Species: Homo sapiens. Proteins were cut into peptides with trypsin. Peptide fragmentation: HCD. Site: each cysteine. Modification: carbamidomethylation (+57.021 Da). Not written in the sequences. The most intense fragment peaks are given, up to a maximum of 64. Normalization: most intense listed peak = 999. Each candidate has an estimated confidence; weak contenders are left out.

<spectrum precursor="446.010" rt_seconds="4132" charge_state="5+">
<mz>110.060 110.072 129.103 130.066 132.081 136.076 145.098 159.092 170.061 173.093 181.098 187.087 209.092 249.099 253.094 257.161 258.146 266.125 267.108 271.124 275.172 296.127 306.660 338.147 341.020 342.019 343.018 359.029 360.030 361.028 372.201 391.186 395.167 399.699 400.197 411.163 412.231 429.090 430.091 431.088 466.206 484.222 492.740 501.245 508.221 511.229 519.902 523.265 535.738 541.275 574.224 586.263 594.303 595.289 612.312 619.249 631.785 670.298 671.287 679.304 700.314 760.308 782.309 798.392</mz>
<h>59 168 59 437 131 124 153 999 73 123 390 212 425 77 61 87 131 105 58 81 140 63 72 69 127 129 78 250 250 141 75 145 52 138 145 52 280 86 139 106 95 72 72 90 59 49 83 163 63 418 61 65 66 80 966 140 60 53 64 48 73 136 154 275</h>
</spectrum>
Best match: ATNREPSAHDYWWAEHQK
Match probability: 99%
Close rivals: none close
PTMs: none | Formula: C99H136N30O30 | Calculated mass: 2225.0039 Da | Bonds covered: 10 of 17 | Source protein: DNA-dependent metalloprotease SPRTN (SPRTN, Q9H040) | Protein's organism: Homo sapiens | Observed mass: 2225.014 Da | Residues whose order the peaks leave open: A1-T2, N3-P6, S7-A8, D10-Y11, Q17-K18
Interpreted peaks:
mz,ion
110.072,Imm-H
129.103,y(1)-H2O
136.076,Imm-Y
145.098,a(2)
159.092,Imm-W
173.093,b(2)
181.098,y(4)^3
249.099,internal-EH-H2O
253.094,internal-HD
257.161,y(2)-H2O
258.146,y(2)-NH3
266.125,internal-HQ
267.108,internal-EH
275.172,y(2)
306.660,y(5)^2
338.147,internal-AEH
372.201,internal-TNR
391.186,y(6)-NH3^2
395.167,internal-EHQ
399.699,y(6)^2
400.197,internal-NRE
411.163,internal-SAHD
412.231,y(3)
466.206,internal-AEHQ
484.222,y(7)-NH3^2
492.740,y(7)^2
501.245,internal-TNRE
519.902,y(12)^3
523.265,y(4)-H2O
541.275,y(4)
594.303,y(5)-H2O
595.289,y(5)-NH3
612.312,y(5)
631.785,y(9)^2
700.314,y(10)^2
798.392,y(6)